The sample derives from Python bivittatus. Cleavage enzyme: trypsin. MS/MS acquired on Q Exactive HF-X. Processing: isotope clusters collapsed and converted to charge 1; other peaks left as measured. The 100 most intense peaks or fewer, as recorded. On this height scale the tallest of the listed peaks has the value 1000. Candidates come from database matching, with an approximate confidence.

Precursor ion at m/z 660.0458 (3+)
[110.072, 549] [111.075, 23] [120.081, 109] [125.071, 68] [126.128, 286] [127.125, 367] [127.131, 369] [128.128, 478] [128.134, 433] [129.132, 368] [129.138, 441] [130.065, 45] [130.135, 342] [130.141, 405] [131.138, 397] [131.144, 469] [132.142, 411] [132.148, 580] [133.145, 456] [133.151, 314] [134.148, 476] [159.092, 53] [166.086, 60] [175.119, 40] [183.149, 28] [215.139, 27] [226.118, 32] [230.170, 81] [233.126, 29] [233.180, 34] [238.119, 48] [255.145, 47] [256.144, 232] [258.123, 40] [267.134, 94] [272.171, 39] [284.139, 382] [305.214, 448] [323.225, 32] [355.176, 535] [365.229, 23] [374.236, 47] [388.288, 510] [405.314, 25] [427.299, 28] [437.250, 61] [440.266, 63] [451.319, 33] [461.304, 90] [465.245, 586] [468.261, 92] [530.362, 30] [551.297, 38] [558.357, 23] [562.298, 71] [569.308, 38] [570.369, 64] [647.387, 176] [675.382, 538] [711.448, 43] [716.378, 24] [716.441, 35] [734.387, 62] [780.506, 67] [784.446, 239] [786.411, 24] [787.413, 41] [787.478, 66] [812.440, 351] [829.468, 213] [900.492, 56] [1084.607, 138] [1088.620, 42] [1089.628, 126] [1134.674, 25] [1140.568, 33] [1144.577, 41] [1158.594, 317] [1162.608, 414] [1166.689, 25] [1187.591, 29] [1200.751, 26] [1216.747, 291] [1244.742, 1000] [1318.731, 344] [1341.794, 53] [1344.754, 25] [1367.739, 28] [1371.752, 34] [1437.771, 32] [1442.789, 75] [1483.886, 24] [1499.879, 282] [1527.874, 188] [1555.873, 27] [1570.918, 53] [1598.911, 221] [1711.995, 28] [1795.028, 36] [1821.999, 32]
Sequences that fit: {"[TMTpro]-C[Carbamidomethyl]PLHK[TMTpro]PWALTF": "firm"}
PTMs: a TMTpro tag on the N-terminus, carbamidomethylation on C1 and a TMTpro tag on K5; Monoisotopic mass: 1977.1156 Da; Error: +0.0 ppm; Intensity explained: 75%; Cleavages seen: 10 of 10; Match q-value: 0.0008; Protein match: Fructose-bisphosphate aldolase (ALDOA, A0A9F2MXU9); Protein positions: 290-300; Species: Python bivittatus; Neutral mass: 1977.116 Da; Peptide ends: one end was not made by the enzyme; Order taken from the database: none
Fragment matches:
1244.74: b5
465.25: b1
132.15: reporter
110.07: Imm-H
675.38: b3
355.18: PWA internal
128.13: reporter
134.15: reporter
131.14: reporter
133.15: reporter
305.21: tag ion
129.14: reporter
128.13: reporter
132.14: reporter
130.14: reporter
131.14: reporter
127.13: reporter
129.13: reporter
127.13: reporter
812.44: b4
130.14: reporter
133.15: reporter
1216.75: a5
126.13: reporter
1499.88: a7
784.45: a4
1598.91: b8
1527.87: b7
647.39: a3
120.08: Imm-F
267.13: y2
468.26: PWAL internal
562.30: b2
780.51: PLHK[TMTpro] internal
787.48: K[TMTpro]PWA internal
734.39: y6
437.25: a1
166.09: y1
1570.92: a8
159.09: Imm-W
1341.79: b6
569.31: PWALT internal
1795.03: b10-H2O
716.44: K[TMTpro]PW internal
1712.00: b9
1166.69: y7
716.38: y6-H2O
111.08: Imm-H M+1